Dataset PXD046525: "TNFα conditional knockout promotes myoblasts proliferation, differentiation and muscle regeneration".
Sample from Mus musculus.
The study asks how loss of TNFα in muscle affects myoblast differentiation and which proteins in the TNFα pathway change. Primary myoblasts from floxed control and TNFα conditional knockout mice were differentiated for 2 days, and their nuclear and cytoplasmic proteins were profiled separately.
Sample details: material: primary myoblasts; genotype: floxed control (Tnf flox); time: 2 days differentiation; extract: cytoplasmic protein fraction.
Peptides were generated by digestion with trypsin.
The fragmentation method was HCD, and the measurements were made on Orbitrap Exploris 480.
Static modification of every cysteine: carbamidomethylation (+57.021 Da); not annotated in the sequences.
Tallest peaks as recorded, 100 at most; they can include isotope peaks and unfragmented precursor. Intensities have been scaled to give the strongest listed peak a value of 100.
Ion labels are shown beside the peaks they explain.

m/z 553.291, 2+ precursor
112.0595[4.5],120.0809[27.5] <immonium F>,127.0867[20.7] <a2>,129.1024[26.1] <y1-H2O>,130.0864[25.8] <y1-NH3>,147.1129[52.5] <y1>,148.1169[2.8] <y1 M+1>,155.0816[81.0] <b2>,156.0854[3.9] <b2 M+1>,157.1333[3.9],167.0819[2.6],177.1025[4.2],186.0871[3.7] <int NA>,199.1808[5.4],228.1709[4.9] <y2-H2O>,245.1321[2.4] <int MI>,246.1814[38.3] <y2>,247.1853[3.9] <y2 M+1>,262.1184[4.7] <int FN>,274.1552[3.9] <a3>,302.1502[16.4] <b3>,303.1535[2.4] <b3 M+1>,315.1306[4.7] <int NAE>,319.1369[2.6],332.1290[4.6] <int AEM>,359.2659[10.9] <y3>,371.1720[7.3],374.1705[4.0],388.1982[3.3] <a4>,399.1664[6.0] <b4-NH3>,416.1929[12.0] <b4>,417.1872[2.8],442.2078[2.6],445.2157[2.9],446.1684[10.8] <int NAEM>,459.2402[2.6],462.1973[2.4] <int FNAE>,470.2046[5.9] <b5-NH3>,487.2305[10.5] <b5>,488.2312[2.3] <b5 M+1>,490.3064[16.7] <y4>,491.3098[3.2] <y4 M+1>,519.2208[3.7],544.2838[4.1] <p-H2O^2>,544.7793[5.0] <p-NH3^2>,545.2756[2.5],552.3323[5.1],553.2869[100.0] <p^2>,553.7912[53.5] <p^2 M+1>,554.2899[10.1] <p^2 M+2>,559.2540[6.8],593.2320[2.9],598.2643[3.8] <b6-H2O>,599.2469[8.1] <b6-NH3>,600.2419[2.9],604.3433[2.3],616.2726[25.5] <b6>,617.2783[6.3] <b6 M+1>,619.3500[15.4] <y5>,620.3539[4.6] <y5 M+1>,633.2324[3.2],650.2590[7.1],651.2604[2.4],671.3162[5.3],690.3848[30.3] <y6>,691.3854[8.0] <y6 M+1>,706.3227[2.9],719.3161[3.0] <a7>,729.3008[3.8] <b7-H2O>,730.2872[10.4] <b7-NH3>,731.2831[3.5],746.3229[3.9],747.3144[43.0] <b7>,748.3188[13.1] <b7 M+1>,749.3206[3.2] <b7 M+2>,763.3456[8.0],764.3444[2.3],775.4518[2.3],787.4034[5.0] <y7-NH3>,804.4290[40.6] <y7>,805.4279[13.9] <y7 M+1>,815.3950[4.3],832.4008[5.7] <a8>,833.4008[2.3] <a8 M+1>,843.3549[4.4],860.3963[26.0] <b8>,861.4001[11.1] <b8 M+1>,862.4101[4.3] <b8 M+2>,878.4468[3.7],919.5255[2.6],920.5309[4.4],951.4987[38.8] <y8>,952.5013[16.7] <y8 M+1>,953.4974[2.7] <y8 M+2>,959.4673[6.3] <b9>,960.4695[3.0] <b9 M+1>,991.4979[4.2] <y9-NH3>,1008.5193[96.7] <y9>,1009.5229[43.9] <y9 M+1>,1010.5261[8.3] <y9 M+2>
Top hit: PGFNAEMIVK [99%]
PTMs: none
Formula: C50H80N12O14S
Monoisotopic mass: 1104.5638 Da
Intensity explained: 89%
Backbone bonds with an ion: 9 of 9
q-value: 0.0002
Source protein: Peptidyl-prolyl cis-trans isomerase FKBP9 (Fkbp9, Q9Z247)
Protein's organism: Mus musculus
Precursor neutral mass: 1104.567 Da